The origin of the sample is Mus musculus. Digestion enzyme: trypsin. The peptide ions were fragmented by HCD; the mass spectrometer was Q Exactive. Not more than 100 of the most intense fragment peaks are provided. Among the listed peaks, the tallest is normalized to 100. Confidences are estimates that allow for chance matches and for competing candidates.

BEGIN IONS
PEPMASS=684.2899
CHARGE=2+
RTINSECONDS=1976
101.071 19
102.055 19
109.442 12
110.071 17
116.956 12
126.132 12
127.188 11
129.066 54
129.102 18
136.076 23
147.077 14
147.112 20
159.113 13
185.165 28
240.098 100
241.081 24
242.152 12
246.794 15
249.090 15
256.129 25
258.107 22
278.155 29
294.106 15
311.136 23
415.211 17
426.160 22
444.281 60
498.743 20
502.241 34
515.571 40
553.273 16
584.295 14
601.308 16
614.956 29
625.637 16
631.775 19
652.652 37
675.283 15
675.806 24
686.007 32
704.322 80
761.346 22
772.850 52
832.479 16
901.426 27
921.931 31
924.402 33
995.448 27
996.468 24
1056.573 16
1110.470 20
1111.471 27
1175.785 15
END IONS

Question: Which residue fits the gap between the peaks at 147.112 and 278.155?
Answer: The residue matching the gap of 131.043 is methionine (M), residue mass 131.040.

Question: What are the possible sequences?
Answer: EQADYC(+57.02)VSHMK, 0.99

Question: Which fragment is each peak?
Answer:
imm Q: 101.071
a1: 102.055
imm H: 110.071
y1-H2O: 129.102
imm Y: 136.076
y1: 147.112
b2-H2O: 240.098
b2-NH3: 241.081
b2: 258.107
y2: 278.155
b3-H2O: 311.136
y3: 415.211
b4-H2O: 426.160
y4: 502.241
y5: 601.308
prec-H2O²⁺: 675.283
y6: 761.346
y7: 924.402
y9: 1110.470
y9+i: 1111.471

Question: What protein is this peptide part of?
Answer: Spectrin alpha chain, non-erythrocytic 1 (Sptan1, P16546), residues 2436 to 2446.

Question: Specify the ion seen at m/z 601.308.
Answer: m/z 601.308 is identified as y5, representing the last 5 residues (VSHMK), charge 1+.